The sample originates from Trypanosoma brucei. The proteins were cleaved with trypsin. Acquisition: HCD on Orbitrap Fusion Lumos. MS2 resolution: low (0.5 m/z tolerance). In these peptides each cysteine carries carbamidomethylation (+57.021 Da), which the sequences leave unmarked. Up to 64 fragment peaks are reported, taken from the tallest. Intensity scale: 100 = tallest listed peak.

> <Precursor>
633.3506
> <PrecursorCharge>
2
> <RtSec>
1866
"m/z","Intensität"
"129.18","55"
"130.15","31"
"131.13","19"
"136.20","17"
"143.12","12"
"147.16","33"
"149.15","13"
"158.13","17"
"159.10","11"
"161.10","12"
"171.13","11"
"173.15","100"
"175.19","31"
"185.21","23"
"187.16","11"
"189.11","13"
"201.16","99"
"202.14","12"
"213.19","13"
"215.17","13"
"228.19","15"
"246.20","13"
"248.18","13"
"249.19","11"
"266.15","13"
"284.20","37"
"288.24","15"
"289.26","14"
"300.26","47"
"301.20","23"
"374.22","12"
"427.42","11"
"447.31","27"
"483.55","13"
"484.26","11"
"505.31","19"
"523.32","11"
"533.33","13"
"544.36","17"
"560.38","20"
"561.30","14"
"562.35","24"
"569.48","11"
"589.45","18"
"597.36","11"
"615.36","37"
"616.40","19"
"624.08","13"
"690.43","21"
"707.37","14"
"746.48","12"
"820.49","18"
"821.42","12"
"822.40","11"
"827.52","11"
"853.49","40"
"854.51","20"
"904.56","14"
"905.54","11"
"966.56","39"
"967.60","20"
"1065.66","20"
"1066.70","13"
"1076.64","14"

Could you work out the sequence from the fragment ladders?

A precursor at m/z 633.3506 with charge 2+ means a neutral mass of 1264.687 Da.

For the y series, read from the C-terminus and start from water plus a proton (19.018):
y1 147.16: +128.14 = K/Q
y2 284.20: +137.04 = H
y3 447.31: +163.11 = Y
y4 562.35: +115.04 = D
y5 690.43: +128.08 = K/Q
y6 853.49: +163.06 = Y
y7 966.56: +113.07 = L/I
y8 1065.66: +99.10 = V
What remains between the final y ion and the whole peptide (MH+)? 200.03 = a gap (could be A + E, or L/I + S, or T + V, in either order)

b ladder from the N-terminus, baseline proton = 1.007:
b2 201.16: +200.15 = a gap (could be A + E, or L/I + S, or T + V, in either order)
b3 300.26: +99.10 = V

Sequence with mass gaps: {200.15}VLY(K/Q)DYH(K/Q). I and L are not distinguished.

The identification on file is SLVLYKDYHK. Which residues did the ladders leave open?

200.15 Da is SL, whose residues add up to 200.116.
Total: 1264.682 Da calculated, 1264.687 Da from the precursor.

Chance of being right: 0.99
Peak identities: 129.18: y1-H2O, 136.20: imm. Y, 147.16: y1, 173.15: a2, 201.16: b2, 266.15: y2-H2O, 284.20: y2, 300.26: b3, 427.42: y6^2+, 447.31: y3, 533.33: y8^2+, 544.36: y4-H2O, 562.35: y4, 690.43: y5, 853.49: y6, 854.51: y6 iso1, 966.56: y7, 967.60: y7 iso1, 1065.66: y8, 1066.70: y8 iso1